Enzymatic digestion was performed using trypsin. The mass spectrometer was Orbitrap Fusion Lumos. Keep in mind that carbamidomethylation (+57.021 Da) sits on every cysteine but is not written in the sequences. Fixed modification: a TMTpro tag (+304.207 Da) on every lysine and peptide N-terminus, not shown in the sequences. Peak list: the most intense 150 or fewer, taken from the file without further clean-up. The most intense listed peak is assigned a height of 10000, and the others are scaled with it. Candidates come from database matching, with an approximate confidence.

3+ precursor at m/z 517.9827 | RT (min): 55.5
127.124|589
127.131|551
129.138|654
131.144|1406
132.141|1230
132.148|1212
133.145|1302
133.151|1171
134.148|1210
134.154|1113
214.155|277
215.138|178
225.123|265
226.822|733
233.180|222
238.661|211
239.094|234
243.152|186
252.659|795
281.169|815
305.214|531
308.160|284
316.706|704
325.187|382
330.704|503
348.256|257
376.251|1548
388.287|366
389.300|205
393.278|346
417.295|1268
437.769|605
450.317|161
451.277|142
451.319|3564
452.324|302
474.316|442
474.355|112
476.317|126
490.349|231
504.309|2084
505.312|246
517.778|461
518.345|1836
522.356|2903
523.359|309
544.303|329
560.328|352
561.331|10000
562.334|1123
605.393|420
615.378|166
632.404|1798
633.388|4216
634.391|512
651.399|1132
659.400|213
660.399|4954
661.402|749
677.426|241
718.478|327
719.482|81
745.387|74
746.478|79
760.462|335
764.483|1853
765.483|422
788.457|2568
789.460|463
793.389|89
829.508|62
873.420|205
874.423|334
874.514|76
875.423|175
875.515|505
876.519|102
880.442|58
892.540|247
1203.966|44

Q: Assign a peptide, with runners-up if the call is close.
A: AQGVQLT[Formyl]AK
Certainty: probable

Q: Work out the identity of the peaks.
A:
127.124  reporter ion
127.131  reporter ion
129.138  reporter ion
131.144  reporter ion
132.141  reporter ion
132.148  reporter ion
133.145  reporter ion
133.151  reporter ion
134.148  reporter ion
134.154  reporter ion
305.214  tag ion
348.256  a1
376.251  b1
437.769  y5-H2O++
451.319  y1
452.324  y1 13C
476.317  a2
504.309  b2
505.312  b2 13C
522.356  y2
523.359  y2 13C
544.303  b3-NH3
561.331  b3
562.334  b3 13C
632.404  a4
633.388  y3-H2O
634.391  y3-H2O 13C
651.399  y3
660.399  b4
661.402  b4 13C
746.478  y4-H2O
760.462  a5
764.483  y4
765.483  y4 13C
788.457  b5
789.460  b5 13C
875.515  y5-NH3
876.519  y5-NH3 13C
892.540  y5

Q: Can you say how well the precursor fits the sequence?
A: With a calculated m/z of 517.9832, the error comes to -0.9 ppm.

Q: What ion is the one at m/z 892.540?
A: At m/z 892.540 the ion is y5, which denotes the last 5 residues (QLTAK), charge 1+.

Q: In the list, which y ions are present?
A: y1, y2, y3, y4 and y5.